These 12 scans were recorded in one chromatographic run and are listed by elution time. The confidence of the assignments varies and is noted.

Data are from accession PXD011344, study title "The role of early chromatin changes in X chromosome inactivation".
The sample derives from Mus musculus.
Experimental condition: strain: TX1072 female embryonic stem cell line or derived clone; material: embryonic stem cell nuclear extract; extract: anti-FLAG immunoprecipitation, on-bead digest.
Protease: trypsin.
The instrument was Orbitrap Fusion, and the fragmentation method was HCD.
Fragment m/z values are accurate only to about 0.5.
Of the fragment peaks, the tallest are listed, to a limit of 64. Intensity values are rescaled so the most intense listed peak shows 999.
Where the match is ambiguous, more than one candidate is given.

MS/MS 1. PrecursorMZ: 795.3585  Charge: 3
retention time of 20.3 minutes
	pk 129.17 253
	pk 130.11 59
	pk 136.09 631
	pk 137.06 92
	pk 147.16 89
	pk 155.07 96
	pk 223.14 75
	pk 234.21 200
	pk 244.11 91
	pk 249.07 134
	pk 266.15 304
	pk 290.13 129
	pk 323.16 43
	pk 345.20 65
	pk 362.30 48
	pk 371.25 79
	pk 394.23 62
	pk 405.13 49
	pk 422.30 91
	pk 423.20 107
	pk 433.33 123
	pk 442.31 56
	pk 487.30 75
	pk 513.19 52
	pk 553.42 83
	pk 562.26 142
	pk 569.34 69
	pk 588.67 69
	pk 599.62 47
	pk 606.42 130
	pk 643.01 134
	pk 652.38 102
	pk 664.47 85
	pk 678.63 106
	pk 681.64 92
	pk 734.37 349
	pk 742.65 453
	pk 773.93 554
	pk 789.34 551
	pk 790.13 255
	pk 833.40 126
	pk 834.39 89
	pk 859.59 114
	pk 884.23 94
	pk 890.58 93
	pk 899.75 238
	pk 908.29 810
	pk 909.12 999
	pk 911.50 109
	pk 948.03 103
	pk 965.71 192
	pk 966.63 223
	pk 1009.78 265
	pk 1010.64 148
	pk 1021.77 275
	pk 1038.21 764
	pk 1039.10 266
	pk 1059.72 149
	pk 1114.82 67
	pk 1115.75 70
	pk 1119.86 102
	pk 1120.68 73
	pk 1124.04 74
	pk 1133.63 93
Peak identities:
147.16	y1 +K
234.21	y2 +S
362.30	y3 +Q
433.33	y4 +A
562.26	y5 +E
734.37	y7 +GD
833.40	y8 +V
1059.72	y20++
266.15	b2 +HQ
323.16	b3 +G
422.30	b4 +V
553.42	b5 +M
652.38	b6 +V
643.01	b12++
911.50	b17++
129.17	y1-H2O
345.20	y3-NH3
249.07	b2-NH3
405.13	b4-NH3
394.23	a4
789.34	precursor-H2O+++
136.09	imm Y
Interpretation: HQGVMVGM[+15.9949]GQKDCYVGDEAQSK via the M+1 peak, probability 75% / HQGVM[+15.9949]VGMGQKDCYVGDEAQSK via the M+1 peak, probability 25%
The doubt is over which residue is modified.

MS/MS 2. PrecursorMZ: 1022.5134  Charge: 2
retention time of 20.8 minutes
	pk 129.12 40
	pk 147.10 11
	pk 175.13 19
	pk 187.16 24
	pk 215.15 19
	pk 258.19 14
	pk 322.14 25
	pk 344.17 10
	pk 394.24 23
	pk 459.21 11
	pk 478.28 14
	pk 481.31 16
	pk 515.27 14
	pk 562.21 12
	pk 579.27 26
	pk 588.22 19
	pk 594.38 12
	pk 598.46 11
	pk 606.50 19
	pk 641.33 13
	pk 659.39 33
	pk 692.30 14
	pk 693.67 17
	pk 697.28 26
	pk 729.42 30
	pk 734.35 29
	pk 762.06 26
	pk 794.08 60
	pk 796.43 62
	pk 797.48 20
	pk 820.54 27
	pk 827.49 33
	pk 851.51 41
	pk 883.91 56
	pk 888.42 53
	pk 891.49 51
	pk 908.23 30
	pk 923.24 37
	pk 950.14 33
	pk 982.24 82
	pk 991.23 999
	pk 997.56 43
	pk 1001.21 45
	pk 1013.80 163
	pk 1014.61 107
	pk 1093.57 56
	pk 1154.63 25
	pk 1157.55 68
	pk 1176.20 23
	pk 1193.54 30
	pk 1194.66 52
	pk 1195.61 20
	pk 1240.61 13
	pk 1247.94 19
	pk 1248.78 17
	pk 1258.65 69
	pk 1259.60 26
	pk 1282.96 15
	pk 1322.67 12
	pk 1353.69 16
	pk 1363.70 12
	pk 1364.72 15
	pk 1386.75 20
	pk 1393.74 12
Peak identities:
734.35	y6
394.24	b4
796.43	b8
129.12	y1-H2O
1193.54	b12-NH3
797.48	b8 iso1
Interpretation: AKGHSLSDGLDEVQKAEMK via the M+1 peak, probability 90%

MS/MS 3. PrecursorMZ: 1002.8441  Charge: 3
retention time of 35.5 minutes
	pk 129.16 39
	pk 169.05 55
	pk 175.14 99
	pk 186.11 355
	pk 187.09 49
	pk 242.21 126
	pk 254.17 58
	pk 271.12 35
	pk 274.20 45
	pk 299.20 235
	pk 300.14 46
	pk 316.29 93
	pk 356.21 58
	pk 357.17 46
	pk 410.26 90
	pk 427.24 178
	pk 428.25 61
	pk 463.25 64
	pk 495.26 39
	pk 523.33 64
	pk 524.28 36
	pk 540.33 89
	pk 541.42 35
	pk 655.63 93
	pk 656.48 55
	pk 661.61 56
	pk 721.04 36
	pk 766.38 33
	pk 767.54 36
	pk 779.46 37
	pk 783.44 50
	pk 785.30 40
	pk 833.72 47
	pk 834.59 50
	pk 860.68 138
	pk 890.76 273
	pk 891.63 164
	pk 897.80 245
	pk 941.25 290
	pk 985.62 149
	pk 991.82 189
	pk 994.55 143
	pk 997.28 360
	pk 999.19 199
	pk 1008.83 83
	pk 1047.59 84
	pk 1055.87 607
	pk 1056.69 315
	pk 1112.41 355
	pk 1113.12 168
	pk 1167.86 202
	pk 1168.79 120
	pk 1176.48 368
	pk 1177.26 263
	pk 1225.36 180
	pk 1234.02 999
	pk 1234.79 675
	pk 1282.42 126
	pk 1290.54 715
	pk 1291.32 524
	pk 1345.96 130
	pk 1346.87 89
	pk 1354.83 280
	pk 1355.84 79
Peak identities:
175.14	y1 +R
721.04	y12++
834.59	y14++ +NL
890.76	y15++ +L
999.19	y17++ +TD
1055.87	y18++ +N
1112.41	y19++ +I
1176.48	y20++ +Q
1234.02	y21++ +D
1290.54	y22++ +I
1354.83	y23++ +Q
941.25	y24+++ +L
186.11	b2 +AN
299.20	b3 +L
427.24	b4 +Q
540.33	b5 +I
783.44	b7 +DQ
1167.86	y20-H2O++
1225.36	y21-H2O++
1345.96	y23-H2O++
169.05	b2-NH3
410.26	b4-NH3
523.33	b5-NH3
766.38	b7-NH3
271.12	a3
860.68	y7 or y22+++
997.28	precursor-H2O+++
428.25	b4 iso1
541.42	b5 iso1
Interpretation: ANLQIDQINTDLNLERSHAQKN[+0.9840]ENAR, probability 40% / ANLQIDQINTDLNLERSHAQ[+0.9840]KNENAR, probability 30% / ANLQIDQINTDLNLERSHAQKNEN[+0.9840]AR, probability 15%
The doubt is over which residue is modified.

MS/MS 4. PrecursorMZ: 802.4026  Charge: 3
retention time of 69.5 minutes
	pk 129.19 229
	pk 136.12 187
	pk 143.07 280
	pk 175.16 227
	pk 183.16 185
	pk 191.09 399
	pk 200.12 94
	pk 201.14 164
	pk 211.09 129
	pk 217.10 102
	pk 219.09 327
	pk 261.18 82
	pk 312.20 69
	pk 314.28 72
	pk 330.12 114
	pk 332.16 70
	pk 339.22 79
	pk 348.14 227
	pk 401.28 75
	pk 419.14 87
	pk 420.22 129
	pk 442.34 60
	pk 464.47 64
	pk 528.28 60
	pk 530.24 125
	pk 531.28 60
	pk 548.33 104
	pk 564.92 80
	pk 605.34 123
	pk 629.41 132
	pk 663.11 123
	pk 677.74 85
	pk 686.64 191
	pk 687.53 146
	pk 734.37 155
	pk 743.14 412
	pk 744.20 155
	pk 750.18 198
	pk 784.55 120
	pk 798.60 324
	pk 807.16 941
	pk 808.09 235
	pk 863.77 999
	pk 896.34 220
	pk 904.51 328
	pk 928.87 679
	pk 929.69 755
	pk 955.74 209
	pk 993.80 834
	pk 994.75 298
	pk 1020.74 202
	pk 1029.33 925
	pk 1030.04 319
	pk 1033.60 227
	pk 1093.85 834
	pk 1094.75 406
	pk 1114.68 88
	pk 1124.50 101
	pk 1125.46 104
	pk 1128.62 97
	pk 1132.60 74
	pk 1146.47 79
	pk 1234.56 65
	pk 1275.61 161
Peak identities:
175.16	y1 +R
1114.68	y10
743.14	y13++ +LQE
807.16	y14++ +Q
863.77	y15++ +I
993.80	y17++ +EM
1029.33	y18++ +A
1093.85	y19++ +E
219.09	b2 +SM
348.14	b3 +E
419.14	b4 +A
548.33	b5 +E
1033.60	b9
784.55	y7-NH3
201.14	b2-H2O
191.09	a2
330.12	b3-H2O or y5++
530.24	y4 or b5-H2O
686.64	y12++ or y18+++
928.87	y16++ or b17-H2O++
Interpretation: SMEAEMIQLQEELAAAERAKR via the M+1 peak, probability 85%

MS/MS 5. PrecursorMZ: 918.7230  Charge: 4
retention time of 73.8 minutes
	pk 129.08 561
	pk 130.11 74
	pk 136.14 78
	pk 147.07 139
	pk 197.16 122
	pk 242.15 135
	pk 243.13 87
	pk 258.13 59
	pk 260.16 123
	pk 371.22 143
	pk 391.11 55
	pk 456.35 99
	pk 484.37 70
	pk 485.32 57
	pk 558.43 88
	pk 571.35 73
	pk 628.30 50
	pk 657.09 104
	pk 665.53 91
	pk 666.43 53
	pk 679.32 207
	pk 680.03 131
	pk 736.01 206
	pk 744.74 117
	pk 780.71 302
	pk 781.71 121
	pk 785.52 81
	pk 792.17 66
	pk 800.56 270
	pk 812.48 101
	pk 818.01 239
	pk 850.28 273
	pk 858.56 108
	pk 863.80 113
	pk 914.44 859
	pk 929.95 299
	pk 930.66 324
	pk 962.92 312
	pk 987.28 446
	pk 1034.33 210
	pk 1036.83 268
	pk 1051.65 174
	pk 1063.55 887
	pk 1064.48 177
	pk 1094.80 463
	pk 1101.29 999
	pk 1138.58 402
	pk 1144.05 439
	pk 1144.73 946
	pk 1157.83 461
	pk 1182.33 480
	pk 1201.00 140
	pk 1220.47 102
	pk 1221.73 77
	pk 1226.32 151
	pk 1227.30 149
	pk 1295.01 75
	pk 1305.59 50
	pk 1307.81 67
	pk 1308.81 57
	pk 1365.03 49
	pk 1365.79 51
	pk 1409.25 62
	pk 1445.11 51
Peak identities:
147.07	y1 +K
260.16	y2 +L
391.11	y3 +M
558.43	y9++
780.71	y14++
929.95	y17++ +PSD
987.28	y18++ +N
1036.83	y19++ +V
1101.29	y20++ +E
1157.83	y21++ +L
1226.32	y22++ +H
818.01	y22+++
1307.81	y23++ +Y
1365.03	y24++ +N
962.92	y26+++ +AS
1034.33	y28+++ +TI
1063.55	y29+++ +S
1144.05	y31+++ +EI
242.15	b2 +KI
371.22	b3 +E
484.37	b4 +I
571.35	b5 +S
785.52	b7 +TI
1220.47	b11
679.32	b12++ +H
736.01	b13++ +L
800.56	b14++ +E
850.28	b15++ +V
1051.65	b29+++
129.08	y1-H2O
456.35	a4
136.14	imm Y
Interpretation: KIEISTIASNYHLEVNPSDAGNSDRVVIQEMLK via the M+1 peak, probability 50% / KIEISTIASNYHLEVN[+0.9840]PSDAGNSDRVVIQEMLK, probability 25%
Either deamidation, or the instrument picked a heavier isotope.

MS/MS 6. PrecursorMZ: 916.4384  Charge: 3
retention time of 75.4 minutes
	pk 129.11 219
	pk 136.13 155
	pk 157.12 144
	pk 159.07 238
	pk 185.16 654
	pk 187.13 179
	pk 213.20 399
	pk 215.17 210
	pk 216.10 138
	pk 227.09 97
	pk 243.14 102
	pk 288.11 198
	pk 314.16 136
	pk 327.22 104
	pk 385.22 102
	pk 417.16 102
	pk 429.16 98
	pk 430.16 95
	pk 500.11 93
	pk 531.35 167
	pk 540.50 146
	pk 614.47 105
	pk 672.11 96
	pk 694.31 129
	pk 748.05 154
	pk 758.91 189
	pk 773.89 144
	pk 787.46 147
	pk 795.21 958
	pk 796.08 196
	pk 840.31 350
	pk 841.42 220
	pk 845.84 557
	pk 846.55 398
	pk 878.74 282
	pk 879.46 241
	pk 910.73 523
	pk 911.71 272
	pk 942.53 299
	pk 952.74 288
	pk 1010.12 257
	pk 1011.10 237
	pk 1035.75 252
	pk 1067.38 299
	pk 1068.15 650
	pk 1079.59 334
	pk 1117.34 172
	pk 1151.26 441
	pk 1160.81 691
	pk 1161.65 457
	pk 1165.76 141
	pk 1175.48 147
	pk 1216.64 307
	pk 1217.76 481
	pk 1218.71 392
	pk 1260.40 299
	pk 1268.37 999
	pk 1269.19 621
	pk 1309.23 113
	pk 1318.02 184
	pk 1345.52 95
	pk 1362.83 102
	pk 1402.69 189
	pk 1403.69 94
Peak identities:
288.11	y2 +LR
417.16	y3 +E
531.35	y4 +N
694.31	y5 +Y
942.53	y7 +TF
1079.59	y8 +H
540.50	y8++
1216.64	y9 +H
1402.69	y10 +W
952.74	y14++
1010.12	y15++ +D
1067.38	y16++ +D
1160.81	y17++ +W
1217.76	y18++ +N
1268.37	y19++ +T
845.84	y19+++
1318.02	y20++ +V
213.20	b2 +IV
314.16	b3 +T
614.47	b5 +NW
1345.52	b11
157.12	y1-H2O
185.16	a2
910.73	precursor-H2O+++
136.13	imm Y
159.07	imm W
1403.69	y10 iso1
Interpretation: IVTNWDDMEKIWHHTFYNELR, probability 99%

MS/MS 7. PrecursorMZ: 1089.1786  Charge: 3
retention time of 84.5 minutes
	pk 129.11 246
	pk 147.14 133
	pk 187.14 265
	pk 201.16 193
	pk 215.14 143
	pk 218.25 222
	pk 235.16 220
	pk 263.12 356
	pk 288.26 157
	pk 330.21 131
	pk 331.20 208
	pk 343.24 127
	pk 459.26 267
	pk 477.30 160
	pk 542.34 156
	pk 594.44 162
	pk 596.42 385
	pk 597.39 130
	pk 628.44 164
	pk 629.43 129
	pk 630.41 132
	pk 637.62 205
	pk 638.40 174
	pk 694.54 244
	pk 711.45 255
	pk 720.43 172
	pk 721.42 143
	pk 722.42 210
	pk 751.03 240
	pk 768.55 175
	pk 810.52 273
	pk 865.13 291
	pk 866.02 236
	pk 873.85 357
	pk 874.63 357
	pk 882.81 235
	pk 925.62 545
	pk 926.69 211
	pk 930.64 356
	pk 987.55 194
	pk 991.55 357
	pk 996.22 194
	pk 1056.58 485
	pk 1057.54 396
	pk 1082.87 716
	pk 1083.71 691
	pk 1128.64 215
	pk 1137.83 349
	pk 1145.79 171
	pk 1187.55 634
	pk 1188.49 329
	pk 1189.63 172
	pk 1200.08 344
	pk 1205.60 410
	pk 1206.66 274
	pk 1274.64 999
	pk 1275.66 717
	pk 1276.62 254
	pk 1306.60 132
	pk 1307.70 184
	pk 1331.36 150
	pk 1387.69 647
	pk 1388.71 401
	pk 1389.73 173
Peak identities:
147.14	y1 +K
218.25	y2 +A
331.20	y3 +I
596.42	y5 +HQ
711.45	y6 +D
810.52	y7 +V
925.62	y8 +D
1056.58	y9 +M
1274.64	y11 +SM
1387.69	y12 +L
694.54	y12++
751.03	y13++ +I
1137.83	y21++
263.12	b2 +MM
477.30	b4 +VD
720.43	b6 +KD
991.55	b9 +GDV
1205.60	b11 +TI
1306.60	b12 +T
768.55	b14++ +ND
882.81	b17++ +GAT
996.22	b19++ +IL
129.11	y1-H2O
201.16	y2-NH3
1128.64	y21-H2O++
235.16	a2
459.26	y4 or b4-H2O
594.44	y10++ or b11-H2O++
1082.87	precursor-H2O+++
597.39	y5 iso1
926.69	y8 iso1
1057.54	y9 iso1
1206.66	b11 iso1
1275.66	y11 iso1
1388.71	y12 iso1
Interpretation: MMVDKDGDVTITNDGATILSMMDVDHQIAK via the M+1 peak, probability 75% / MMVDKDGDVTITN[+0.9840]DGATILSMMDVDHQIAK, probability 5%
Either deamidation, or the instrument picked a heavier isotope.

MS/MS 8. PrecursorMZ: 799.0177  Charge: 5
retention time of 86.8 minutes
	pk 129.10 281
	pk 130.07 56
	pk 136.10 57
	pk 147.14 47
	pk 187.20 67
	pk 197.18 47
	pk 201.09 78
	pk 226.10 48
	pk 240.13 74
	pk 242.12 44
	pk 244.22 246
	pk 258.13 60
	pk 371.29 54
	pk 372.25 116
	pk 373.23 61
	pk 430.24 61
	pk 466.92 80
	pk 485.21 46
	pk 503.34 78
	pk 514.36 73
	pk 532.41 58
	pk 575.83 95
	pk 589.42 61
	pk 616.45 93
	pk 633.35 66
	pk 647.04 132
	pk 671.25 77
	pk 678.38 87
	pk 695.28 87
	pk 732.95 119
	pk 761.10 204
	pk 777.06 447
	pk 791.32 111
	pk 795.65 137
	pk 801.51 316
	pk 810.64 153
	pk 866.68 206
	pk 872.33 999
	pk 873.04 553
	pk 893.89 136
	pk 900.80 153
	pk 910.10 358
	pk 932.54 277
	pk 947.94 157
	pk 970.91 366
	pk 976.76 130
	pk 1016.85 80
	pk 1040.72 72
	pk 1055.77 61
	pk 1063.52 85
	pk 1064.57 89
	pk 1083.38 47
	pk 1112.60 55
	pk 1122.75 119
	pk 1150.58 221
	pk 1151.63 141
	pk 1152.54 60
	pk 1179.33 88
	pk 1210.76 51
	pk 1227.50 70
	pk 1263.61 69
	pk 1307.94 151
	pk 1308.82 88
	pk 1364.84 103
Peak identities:
147.14	y1 +K
244.22	y2 +P
372.25	y3 +K
503.34	y4 +M
616.45	y5 +L
801.51	y7 +GQ
932.54	y8 +M
466.92	y8++
1063.52	y9 +M
532.41	y9++
1150.58	y10 +S
575.83	y10++
1263.61	y11 +L
258.13	b2 +KE
371.29	b3 +I
1040.72	b9
589.42	b10++ +H
647.04	b11++ +D
761.10	b13++ +LD
1016.85	b18++
678.38	b18+++
1307.94	b24++
872.33	b24+++
910.10	b25+++ +I
976.76	b27+++ +LS
129.10	y1-H2O
226.10	y2-H2O
240.13	b2-H2O
791.32	y22+++ or b22+++
810.64	b14++ or y14++
1151.63	y10 iso1
Interpretation: KEIIQDVTLHDLDVANARPQGGQDILSMMGQLMKPK via the M+1 peak, probability 75%

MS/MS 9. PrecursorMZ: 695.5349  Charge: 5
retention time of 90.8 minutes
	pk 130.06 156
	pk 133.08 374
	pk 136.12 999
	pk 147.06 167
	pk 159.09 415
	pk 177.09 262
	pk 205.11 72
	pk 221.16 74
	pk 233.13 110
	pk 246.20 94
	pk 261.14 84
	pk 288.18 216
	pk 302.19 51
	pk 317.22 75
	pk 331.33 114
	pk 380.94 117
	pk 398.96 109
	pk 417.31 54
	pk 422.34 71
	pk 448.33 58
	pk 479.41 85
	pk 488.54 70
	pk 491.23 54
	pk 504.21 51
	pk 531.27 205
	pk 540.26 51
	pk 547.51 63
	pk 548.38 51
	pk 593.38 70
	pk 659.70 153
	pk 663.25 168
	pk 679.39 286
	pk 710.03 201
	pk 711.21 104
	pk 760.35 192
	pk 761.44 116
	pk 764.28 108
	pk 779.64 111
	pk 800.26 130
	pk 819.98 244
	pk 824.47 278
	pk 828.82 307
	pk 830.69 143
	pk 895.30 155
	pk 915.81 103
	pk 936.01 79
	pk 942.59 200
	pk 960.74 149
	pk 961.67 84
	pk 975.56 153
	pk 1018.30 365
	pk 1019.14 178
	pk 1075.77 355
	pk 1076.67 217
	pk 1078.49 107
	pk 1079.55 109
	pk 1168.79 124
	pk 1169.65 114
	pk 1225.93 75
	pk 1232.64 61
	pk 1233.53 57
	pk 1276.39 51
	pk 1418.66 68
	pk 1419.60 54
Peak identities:
288.18	y2 +LR
417.31	y3 +E
531.27	y4 +N
942.59	y7 +TFY
1079.55	y8 +H
540.26	y8++
1232.64	y9 +H[+15.9949]
1418.66	y10 +W
710.03	y10++
830.69	y12++ +KI
895.30	y13++ +E
960.74	y14++ +M
1018.30	y15++ +D
1075.77	y16++ +D
1168.79	y17++ +W
779.64	y17+++
1225.93	y18++ +N
1276.39	y19++ +T
261.14	b2 +YP
663.25	b11++
824.47	y6-NH3
233.13	a2
679.39	b6-H2O or y15+++
136.12	imm Y
159.09	imm W
1233.53	y9 iso1
1419.60	y10 iso1
Interpretation: YPIEHGIITNWDDMEKIWH[+15.9949]HTFYNELR, probability 45% / YPIEHGIITNWDDMEKIW[+15.9949]HHTFYNELR, probability 35% / YPIEHGIITNWDDMEKIWHH[+15.9949]TFYNELR, probability 10%
The doubt is over which residue is modified.

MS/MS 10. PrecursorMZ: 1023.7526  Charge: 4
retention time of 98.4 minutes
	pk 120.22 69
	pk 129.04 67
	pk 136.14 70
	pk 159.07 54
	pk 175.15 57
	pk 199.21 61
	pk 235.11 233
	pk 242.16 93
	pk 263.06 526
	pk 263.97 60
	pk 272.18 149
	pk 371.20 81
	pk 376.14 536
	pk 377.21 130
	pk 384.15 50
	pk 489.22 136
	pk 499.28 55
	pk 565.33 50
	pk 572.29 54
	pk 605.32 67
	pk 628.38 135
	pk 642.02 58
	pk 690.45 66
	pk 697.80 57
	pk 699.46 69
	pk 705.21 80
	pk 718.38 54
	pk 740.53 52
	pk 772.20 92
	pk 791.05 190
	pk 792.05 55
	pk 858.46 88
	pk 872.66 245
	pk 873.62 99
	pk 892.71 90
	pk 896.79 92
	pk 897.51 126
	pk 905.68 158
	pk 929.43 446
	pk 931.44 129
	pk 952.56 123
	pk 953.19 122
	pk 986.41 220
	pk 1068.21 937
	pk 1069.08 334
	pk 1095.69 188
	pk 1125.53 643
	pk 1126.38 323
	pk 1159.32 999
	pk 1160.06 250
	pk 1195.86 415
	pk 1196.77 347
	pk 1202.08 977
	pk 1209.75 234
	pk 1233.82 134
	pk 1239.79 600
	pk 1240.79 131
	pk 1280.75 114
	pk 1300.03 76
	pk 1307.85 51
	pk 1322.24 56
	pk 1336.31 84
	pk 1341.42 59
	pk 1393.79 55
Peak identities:
175.15	y1 +R
272.18	y2 +P
371.20	y3 +V
499.28	y4 +K
628.38	y5 +E
699.46	y6 +A
1209.75	y10
605.32	y10++
1280.75	y11 +A
1068.21	y30+++
1125.53	y32+++ +GD
1159.32	y33+++ +T
263.06	b2 +DF
376.14	b3 +I
489.22	b4 +I
718.38	b6 +QT
1307.85	y24-H2O++
235.11	a2
690.45	a6
791.05	y14++ or y21-H2O+++
872.66	y15++ or y24-NH3+++
120.22	imm F
136.14	imm Y
377.21	b3 iso1
Interpretation: DFIIQTGDPTGTGRGGESIFGQLYGDQASFFEAEKVPR via the M+1 peak, probability 80% / DFIIQTGDPTGTGRGGESIFGQLYGDQ[+0.9840]ASFFEAEKVPR, probability 5%
Either deamidation, or the instrument picked a heavier isotope.

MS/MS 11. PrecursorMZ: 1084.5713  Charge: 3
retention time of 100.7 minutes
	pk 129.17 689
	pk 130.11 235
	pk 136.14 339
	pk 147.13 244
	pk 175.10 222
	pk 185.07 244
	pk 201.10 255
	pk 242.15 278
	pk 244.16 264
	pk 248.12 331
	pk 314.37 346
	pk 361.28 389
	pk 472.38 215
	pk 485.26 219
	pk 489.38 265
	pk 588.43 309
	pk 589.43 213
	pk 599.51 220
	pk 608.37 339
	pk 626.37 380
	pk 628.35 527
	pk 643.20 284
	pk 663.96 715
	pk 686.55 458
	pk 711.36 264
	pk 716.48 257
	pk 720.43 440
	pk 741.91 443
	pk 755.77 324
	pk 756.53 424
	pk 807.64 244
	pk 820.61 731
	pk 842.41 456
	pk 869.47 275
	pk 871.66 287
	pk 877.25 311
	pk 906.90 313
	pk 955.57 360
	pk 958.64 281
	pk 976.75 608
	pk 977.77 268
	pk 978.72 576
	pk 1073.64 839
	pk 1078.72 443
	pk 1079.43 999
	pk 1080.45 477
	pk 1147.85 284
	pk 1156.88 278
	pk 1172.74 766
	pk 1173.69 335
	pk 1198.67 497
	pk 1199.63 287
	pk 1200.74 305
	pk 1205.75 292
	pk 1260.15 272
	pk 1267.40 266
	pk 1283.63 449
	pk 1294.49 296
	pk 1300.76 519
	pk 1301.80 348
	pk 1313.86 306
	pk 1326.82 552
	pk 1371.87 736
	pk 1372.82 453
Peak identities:
147.13	y1 +K
248.12	y2 +T
361.28	y3 +L
489.38	y4 +Q
588.43	y5 +V
716.48	y6 +K
958.64	y8 +EL
1073.64	y9 +D
1172.74	y10 +V
1300.76	y11 +Q
1371.87	y12 +A
686.55	y12++
871.66	y15++ +ELQ
906.90	y16++ +A
1205.75	y21++
1313.86	y23++ +TD
242.15	b2 +KL
626.37	b6
842.41	b8 +TD
955.57	b9 +L
1198.67	b11 +QD
663.96	b12++ +Q
720.43	b13++ +I
755.77	b14++ +A
820.61	b15++ +E
877.25	b16++ +L
976.75	b18++ +QA
1147.85	b21++ +QVD
129.17	y1-H2O
472.38	y4-NH3
608.37	b6-H2O
1078.72	precursor-H2O+++
1173.69	y10 iso1
1199.63	b11 iso1
1301.80	y11 iso1
1372.82	y12 iso1
Interpretation: KLD[-18.0106]GETTDLQDQIAELQAQVDELKVQLTK, probability 35% / KLDGE[-18.0106]TTDLQDQIAELQAQVDELKVQLTK, probability 25% / KLDGET[-18.0106]TDLQDQIAELQAQVDELKVQLTK, probability 25%
The doubt is over which residue is modified.

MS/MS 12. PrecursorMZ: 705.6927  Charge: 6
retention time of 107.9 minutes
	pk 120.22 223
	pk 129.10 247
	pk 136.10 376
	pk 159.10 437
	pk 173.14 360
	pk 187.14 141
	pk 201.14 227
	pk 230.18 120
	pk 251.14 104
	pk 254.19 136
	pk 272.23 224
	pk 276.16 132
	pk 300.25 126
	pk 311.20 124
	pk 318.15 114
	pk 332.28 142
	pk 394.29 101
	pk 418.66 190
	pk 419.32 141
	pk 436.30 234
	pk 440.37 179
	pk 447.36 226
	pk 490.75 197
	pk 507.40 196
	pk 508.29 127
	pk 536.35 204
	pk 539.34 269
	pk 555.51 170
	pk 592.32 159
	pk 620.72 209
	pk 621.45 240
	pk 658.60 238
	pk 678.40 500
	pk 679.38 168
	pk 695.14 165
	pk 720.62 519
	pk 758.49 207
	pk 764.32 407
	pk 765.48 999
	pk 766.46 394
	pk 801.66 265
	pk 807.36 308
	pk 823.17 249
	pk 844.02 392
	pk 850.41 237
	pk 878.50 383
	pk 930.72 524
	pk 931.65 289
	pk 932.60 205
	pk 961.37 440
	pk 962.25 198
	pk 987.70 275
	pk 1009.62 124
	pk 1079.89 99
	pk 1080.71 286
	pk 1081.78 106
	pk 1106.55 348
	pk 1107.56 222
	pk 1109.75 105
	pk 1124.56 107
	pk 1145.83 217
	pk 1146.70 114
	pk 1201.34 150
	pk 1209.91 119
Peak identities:
440.37	y3 +HRK
539.34	y4 +V
447.36	y8++
490.75	y9++ +S
1109.75	y10 +E
555.51	y10++
823.17	y14++
930.72	y16++ +SK
720.62	y18+++ +WI
1145.83	y19++ +M
764.32	y19+++
1209.91	y20++ +Q
251.14	b2 +YS
536.35	b4 +VW
850.41	b8
129.10	y1-H2O
961.37	y24+++ or b18-H2O++
120.22	imm F
136.10	imm Y
159.10	imm W
Interpretation: YSVWIGGSILASLSTFQQMWISKQEYDESGPSIVHRK via the M+1 peak, probability 75% / YSVWIGGSILASLSTFQQMWISKQ[+0.9840]EYDESGPSIVHRK, probability 10%
Either deamidation, or the instrument picked a heavier isotope.